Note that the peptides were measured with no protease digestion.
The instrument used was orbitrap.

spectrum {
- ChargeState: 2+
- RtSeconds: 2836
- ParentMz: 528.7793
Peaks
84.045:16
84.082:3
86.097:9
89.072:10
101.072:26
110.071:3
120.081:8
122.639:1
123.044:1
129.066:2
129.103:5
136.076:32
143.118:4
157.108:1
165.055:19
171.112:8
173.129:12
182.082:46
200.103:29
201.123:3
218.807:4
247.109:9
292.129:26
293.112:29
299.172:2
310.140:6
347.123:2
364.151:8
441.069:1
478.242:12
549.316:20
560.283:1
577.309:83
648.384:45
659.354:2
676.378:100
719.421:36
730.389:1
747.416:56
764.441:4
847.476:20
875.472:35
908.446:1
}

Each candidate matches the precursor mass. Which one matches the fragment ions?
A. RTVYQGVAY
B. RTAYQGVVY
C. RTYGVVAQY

C; RTYGVVAQY. Ion types: b and y; matched: 2 for A, 2 for B and 7 for C.

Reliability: almost certain, 99%
Assignments:
84.045: Imm-Q-NH3
101.072: Imm-Q
136.076: Imm-Y
143.118: int. VA-CO
171.112: int. VA
182.082: y1
200.103: int. AQ
292.129: y2-H2O
293.112: y2-NH3
299.172: int. VAQ
310.140: y2
364.151: y3-NH3
478.242: b4
549.316: a5
560.283: b5-NH3
577.309: b5
648.384: a6
659.354: b6-NH3
676.378: b6
719.421: a7
730.389: b7-NH3
747.416: b7
847.476: a8
875.472: b8